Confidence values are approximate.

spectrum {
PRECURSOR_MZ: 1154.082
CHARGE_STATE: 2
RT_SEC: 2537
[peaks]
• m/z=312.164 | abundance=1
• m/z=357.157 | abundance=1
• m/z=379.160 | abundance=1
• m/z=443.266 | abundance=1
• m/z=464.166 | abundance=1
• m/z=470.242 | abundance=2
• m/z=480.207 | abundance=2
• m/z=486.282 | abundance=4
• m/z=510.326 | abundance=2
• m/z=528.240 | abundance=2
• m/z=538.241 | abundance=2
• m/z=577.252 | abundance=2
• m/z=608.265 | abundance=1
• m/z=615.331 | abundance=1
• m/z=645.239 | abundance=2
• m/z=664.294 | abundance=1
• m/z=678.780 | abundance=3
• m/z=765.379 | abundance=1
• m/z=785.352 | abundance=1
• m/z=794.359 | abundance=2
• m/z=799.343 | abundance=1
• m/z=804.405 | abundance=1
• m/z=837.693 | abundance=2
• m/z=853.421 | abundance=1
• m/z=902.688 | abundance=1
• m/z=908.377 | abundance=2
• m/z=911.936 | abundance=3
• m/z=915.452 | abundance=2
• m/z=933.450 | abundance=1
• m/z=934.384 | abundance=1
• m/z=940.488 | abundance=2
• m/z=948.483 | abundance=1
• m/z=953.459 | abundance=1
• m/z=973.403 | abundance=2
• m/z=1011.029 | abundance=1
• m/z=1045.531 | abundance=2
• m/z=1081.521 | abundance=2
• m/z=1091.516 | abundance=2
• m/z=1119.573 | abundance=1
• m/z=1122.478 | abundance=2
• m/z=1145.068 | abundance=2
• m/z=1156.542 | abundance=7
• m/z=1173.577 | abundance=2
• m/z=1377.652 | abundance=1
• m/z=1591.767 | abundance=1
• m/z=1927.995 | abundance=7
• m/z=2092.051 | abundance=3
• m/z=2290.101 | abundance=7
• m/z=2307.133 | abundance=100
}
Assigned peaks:
y5 615.33
y10 1173.58
y19 2092.05
b3 +TNY 379.16
b4 +T 480.21
b6 +GA 608.27
b9 +NAD 908.38
b15 1591.77
y8-NH3 940.49
precursor-H2O^2+ 1145.07
precursor 2307.13
Call: TNYTGANADIIESQITEPLEK
Estimated confidence: good, 90%
Modifications: none; Elemental formula: C99H159N25O38; Calculated monoisotopic mass: 2306.1278 Da; Share of listed intensity explained: 59%; Stretches of unproven order: T1-N2, G5-A6, N7-D9, E12-I15, E17-K21

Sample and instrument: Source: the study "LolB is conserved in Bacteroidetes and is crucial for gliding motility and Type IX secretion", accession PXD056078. Taxon: Flavobacterium johnsoniae. The digestion used trypsin. Spectra were acquired on timsTOF Pro.